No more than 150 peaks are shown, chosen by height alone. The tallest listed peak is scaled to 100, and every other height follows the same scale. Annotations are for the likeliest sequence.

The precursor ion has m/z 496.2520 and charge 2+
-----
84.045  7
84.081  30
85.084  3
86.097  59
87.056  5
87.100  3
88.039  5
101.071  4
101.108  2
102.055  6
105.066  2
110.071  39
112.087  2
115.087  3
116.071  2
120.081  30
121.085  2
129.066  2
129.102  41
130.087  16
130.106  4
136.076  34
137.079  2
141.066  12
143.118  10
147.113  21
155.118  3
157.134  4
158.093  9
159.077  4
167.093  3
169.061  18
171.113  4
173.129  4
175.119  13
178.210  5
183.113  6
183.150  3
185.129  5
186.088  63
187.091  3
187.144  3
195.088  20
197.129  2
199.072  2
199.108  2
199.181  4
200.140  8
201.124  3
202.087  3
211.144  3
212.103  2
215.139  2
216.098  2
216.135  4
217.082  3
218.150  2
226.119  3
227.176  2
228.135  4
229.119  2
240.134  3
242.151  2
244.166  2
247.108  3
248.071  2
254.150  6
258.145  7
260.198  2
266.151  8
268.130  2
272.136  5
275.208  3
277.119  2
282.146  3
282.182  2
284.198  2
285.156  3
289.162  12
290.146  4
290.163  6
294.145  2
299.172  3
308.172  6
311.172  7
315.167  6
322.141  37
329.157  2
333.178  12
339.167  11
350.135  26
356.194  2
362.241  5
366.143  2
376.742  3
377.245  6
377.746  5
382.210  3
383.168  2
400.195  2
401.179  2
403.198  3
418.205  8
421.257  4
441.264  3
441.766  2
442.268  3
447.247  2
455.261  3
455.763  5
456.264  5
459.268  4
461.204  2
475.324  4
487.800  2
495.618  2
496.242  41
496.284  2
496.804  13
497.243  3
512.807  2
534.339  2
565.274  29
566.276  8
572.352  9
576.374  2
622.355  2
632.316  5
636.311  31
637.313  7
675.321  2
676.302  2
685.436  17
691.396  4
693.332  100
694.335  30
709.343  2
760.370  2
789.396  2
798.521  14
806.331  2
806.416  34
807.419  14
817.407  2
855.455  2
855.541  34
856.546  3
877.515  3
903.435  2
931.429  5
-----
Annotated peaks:
175.12	y1 +R
289.16	y2 +N
418.21	y3 +Q[+0.9840]
565.27	y4 +F
636.31	y5 +A
693.33	y6 +G
806.42	y7 +L
186.09	b2 +AN
299.17	b3 +L
356.19	b4 +G
272.14	y2-NH3
400.20	y3-H2O
401.18	y3-NH3
676.30	y6-NH3
789.40	y7-NH3
903.44	y8-NH3
169.06	b2-NH3
282.15	b3-NH3
339.17	b4-NH3
158.09	a2
101.07	int. GA-CO
129.07	int. GA
143.12	int. LG-CO
171.11	int. LG
200.14	int. NL-CO
228.14	int. NL
242.15	int. LGA
277.12	int. FQ[+0.9840]
285.16	int. NLG
86.10	immonium L/I
87.06	immonium N
112.09	immonium R-NH3
120.08	immonium F
87.10	immonium L/I+i
121.09	immonium F+i
187.09	b2+i
566.28	y4+i
637.31	y5+i
694.34	y6+i
807.42	y7+i
Rank 1: ANLGAFQ[+0.9840]NR
Probability: 0.65
Other possibilities: ANLGAFQN[+0.9840]R - 0.35
Localization is not certain.
Observed mass: 990.489 Da

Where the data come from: The sample originates from Borreliella burgdorferi. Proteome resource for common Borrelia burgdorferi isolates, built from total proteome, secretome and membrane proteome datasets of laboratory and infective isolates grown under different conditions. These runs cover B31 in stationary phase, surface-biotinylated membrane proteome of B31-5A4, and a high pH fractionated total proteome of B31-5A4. Sample details: run type: fraction series; strain: B31-5A4; extract: total proteome, high pH reversed-phase fractionation; fraction: fraction 12.